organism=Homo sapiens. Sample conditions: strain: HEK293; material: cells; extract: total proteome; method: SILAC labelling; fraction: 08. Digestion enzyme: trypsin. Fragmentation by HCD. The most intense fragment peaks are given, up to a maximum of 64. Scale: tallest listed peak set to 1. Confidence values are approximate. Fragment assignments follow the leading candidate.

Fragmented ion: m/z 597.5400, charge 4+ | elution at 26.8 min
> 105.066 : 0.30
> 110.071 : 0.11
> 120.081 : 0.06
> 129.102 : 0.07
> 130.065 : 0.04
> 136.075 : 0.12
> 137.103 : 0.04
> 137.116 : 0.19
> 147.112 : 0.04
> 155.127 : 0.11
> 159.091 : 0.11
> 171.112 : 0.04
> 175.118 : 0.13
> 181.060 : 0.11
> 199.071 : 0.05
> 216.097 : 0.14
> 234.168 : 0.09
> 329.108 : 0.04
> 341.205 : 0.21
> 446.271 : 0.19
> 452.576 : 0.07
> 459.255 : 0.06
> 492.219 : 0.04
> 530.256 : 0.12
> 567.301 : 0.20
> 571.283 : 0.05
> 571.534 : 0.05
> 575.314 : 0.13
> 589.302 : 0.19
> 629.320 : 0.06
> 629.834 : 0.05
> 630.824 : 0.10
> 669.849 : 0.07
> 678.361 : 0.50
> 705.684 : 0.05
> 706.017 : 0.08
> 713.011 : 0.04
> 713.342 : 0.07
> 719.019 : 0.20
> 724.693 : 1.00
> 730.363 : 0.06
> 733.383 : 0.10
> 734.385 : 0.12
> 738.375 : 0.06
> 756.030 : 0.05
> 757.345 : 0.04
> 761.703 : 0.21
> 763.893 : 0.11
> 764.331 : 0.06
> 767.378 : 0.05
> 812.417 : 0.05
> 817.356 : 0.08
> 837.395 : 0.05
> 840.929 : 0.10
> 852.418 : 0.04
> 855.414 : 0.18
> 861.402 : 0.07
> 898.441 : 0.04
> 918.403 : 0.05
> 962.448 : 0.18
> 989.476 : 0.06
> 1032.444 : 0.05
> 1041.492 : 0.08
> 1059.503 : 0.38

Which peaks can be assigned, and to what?
m/z 175.118: y1 +R
m/z 446.271: y4 +GTL
m/z 575.314: y5 +E
m/z 738.375: y6 +Y
m/z 852.418: y7 +N
m/z 989.476: y8 +H
m/z 629.834: y10^2 +LR
m/z 678.361: y11^2 +P
m/z 452.576: y11^3
m/z 763.893: y13^2 +GN
m/z 812.417: y14^2 +P
m/z 840.929: y15^2 +G
m/z 898.441: y16^2 +D
m/z 705.684: y18^3 +YR
m/z 724.693: y19^3 +G
m/z 767.378: y20^3 +Q
m/z 216.097: b2 +SQ
m/z 764.331: b7
m/z 918.403: b9 +PG
m/z 1032.444: b10 +N
m/z 669.849: y11-17^2
m/z 199.071: b2-17
m/z 962.448: b17-18^2
m/z 492.219: GYRD internal
m/z 110.071: H immonium
m/z 136.075: Y immonium
m/z 706.017: y18^3 M+1

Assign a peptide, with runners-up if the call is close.
SQGYRDGPGNPLRHNYEGTLR
Certainty: 90%

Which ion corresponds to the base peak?
It is y19^3 at m/z 724.693: the last 19 residues (GYRDGPGNPLRHNYEGTLR), charge 3+.

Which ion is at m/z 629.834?
m/z 629.834, ion y10^2, the last 10 residues (LRHNYEGTLR), charge 2+.